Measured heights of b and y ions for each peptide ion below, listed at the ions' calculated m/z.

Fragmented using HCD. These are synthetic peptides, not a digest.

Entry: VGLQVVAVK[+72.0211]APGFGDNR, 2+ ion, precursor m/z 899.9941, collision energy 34
BEGIN PEAKS
(157.10, 30) (b2)
(175.12, 105) (y1)
(270.18, 150) (b3)
(289.16, 500) (y2)
(398.24, 479) (b4)
(404.19, 10) (y3)
(461.21, 45) (y4)
(497.31, 271) (b5)
(596.38, 68) (b6)
(608.28, 21) (y5)
(665.30, 51) (y6)
(667.41, 131) (b7)
(762.35, 760) (y7)
(766.48, 25) (b8)
(833.39, 532) (y8)
(1033.51, 697) (y9)
(1132.57, 534) (y10)
(1203.61, 999) (y11)
(1302.68, 783) (y12)
(1401.75, 289) (y13)
(1529.81, 12) (y14)
END PEAKS

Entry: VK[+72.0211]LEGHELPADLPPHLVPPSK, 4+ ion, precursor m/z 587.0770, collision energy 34
BEGIN PEAKS
(147.11, 241) (y1)
(234.14, 55) (y2)
(300.19, 366) (b2)
(331.20, 167) (y3)
(368.70, 218) (b6^2)
(389.23, 107) (y7^2)
(413.28, 65) (b3)
(428.25, 999) (y4)
(433.22, 468) (b7^2)
(437.76, 84) (y8^2)
(456.59, 99) (y13^3)
(486.29, 555) (y9^2)
(489.77, 63) (b8^2)
(527.32, 82) (y5)
(542.83, 84) (y10^2)
(631.32, 141) (b11^2)
(640.40, 59) (y6)
(684.39, 139) (y13^2)
(736.39, 66) (b13^2)
(736.40, 66) (b6)
(777.46, 86) (y7)
(805.45, 454) (y15^2)
(865.44, 187) (b7)
(874.51, 221) (y8)
(971.57, 385) (y9)
(978.53, 212) (b8)
(1199.68, 38) (y11)
(1261.64, 88) (b11)
END PEAKS

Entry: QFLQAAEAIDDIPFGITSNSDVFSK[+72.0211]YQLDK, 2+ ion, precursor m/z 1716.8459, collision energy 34
BEGIN PEAKS
(276.13, 531) (b2)
(375.22, 436) (y3)
(389.22, 668) (b3)
(503.28, 406) (y4)
(659.35, 293) (b6)
(666.35, 724) (y5)
(953.49, 999) (y7)
(1100.56, 378) (y8)
(1199.63, 293) (y9)
(1703.81, 311) (y14)
END PEAKS

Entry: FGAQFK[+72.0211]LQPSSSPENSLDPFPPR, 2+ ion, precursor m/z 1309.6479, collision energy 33
BEGIN PEAKS
(175.12, 44) (y1)
(205.10, 40) (b2)
(272.17, 55) (y2)
(276.13, 75) (b3)
(369.22, 152) (y3)
(404.19, 141) (b4)
(516.29, 11) (y4)
(551.26, 63) (b5)
(613.35, 999) (y5)
(728.37, 51) (y6)
(751.38, 87) (b6)
(841.46, 17) (y7)
(864.46, 55) (b7)
(928.49, 28) (y8)
(992.52, 52) (b8)
(1042.53, 50) (y9)
(1176.60, 14) (b10)
(1268.63, 146) (y11)
(1355.66, 72) (y12)
(1442.69, 45) (y13)
(1529.72, 36) (y14)
(1626.78, 684) (y15)
(1754.83, 64) (y16)
(1867.92, 73) (y17)
END PEAKS

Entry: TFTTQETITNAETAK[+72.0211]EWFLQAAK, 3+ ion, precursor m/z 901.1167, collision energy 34
BEGIN PEAKS
(145.10, 32) (y3^2)
(147.11, 495) (y1)
(218.15, 394) (y2)
(249.12, 643) (b2)
(289.19, 684) (y3)
(339.20, 30) (y6^2)
(350.17, 187) (b3)
(417.25, 618) (y4)
(530.33, 692) (y5)
(579.28, 112) (b5)
(596.82, 35) (y9^2)
(632.34, 71) (y10^2)
(677.40, 664) (y6)
(708.32, 192) (b6)
(809.37, 141) (b7)
(863.48, 999) (y7)
(922.45, 115) (b8)
(992.52, 939) (y8)
(1023.50, 104) (b9)
(1137.54, 41) (b10)
(1192.64, 494) (y9)
(1208.58, 116) (b11)
(1263.67, 272) (y10)
(1364.72, 342) (y11)
(1493.76, 119) (y12)
(1564.80, 33) (y13)
END PEAKS

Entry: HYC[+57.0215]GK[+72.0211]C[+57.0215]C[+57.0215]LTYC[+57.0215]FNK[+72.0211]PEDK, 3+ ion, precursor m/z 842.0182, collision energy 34
BEGIN PEAKS
(147.11, 70) (y1)
(262.14, 267) (y2)
(301.13, 178) (b2)
(344.68, 14) (y5^2)
(391.18, 67) (y3)
(488.24, 999) (y4)
(518.18, 58) (b4)
(519.68, 15) (b7^2)
(688.35, 196) (y5)
(802.39, 194) (y6)
(949.46, 260) (y7)
END PEAKS

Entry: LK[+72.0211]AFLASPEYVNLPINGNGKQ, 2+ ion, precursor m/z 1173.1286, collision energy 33
BEGIN PEAKS
(275.17, 70) (y2)
(314.21, 711) (b2)
(332.19, 370) (y3)
(385.24, 999) (b3)
(446.24, 72) (y4)
(503.26, 357) (y5)
(532.31, 333) (b4)
(645.40, 87) (b5)
(716.43, 125) (b6)
(1116.59, 91) (y20^2)
END PEAKS

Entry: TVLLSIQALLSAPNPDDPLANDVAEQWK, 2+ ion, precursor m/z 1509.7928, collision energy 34
BEGIN PEAKS
(201.12, 425) (b2)
(314.21, 514) (b3)
(333.19, 157) (y2)
(427.29, 198) (b4)
(514.32, 266) (b5)
(590.29, 168) (y4)
(627.41, 106) (b6)
(661.33, 278) (y5)
(760.40, 275) (y6)
(826.50, 533) (b8)
(875.43, 157) (y7)
(939.59, 278) (b9)
(989.47, 214) (y8)
(1060.51, 238) (y9)
(1270.64, 999) (y11)
(1385.67, 205) (y12)
(1409.73, 628) (y26^2)
(1597.75, 235) (y14)
(1808.84, 208) (y16)
END PEAKS

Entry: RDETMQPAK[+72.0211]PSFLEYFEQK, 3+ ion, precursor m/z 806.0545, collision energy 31
BEGIN PEAKS
(147.11, 63) (y1)
(275.17, 50) (y2)
(317.14, 104) (b5^2)
(381.17, 21) (b6^2)
(404.21, 26) (y3)
(465.21, 47) (b8^2)
(502.23, 59) (b4)
(551.28, 92) (y4)
(552.27, 92) (y8^2)
(565.27, 63) (b9^2)
(633.27, 187) (b5)
(644.32, 90) (y10^2)
(714.35, 153) (y5)
(744.37, 73) (y11^2)
(761.32, 999) (b6)
(828.42, 37) (y13^2)
(843.39, 142) (y6)
(929.41, 495) (b8)
(956.47, 48) (y7)
(1103.54, 179) (y8)
(1129.53, 321) (b9)
(1130.53, 232) (y18^2)
(1190.57, 159) (y9)
(1287.63, 639) (y10)
(1487.74, 208) (y11)
END PEAKS